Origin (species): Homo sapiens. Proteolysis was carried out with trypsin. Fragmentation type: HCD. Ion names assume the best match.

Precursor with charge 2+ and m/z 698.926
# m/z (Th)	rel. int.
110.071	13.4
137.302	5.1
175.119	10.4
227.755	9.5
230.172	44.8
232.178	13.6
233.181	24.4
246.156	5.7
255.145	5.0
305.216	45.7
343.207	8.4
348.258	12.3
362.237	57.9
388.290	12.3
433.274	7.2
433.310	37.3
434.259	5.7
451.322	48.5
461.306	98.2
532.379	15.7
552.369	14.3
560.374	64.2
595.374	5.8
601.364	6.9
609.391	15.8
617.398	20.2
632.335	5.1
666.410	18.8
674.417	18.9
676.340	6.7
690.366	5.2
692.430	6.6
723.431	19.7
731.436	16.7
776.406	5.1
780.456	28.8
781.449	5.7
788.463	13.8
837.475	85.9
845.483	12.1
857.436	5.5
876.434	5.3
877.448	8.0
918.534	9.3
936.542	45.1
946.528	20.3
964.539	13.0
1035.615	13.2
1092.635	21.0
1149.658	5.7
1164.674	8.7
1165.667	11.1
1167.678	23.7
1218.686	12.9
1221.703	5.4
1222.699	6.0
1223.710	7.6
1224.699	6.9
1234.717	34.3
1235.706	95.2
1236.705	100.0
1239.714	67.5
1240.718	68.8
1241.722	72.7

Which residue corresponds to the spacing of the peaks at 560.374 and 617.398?
They sit 57.024 apart, and that matches glycine (G) (residue mass 57.021).

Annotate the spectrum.
461.306 (b2), 837.475 (y7), 560.374 (b3), 362.237 (b1), 451.322 (y1), 305.216 (whole tag), 936.542 (y8), 433.310 (a2), 780.456 (y6), 946.528 (b9), 617.398 (b4), 723.431 (y5), 674.417 (b5), 666.410 (y4), 731.436 (b6), 609.391 (y3), 532.379 (a3), 552.369 (y2), 788.463 (b7), 1035.615 (y9), 845.483 (b8), 918.534 (y8-H2O)

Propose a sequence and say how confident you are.
[+304.2071]-GVVGGGGGTK[+304.2071] (very high)

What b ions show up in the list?
b1, b2, b3, b4, b5, b6, b7, b8 and b9.

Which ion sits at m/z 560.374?
Peak m/z 560.374 -> b3: the first 3 residues (GVV), charge 1+.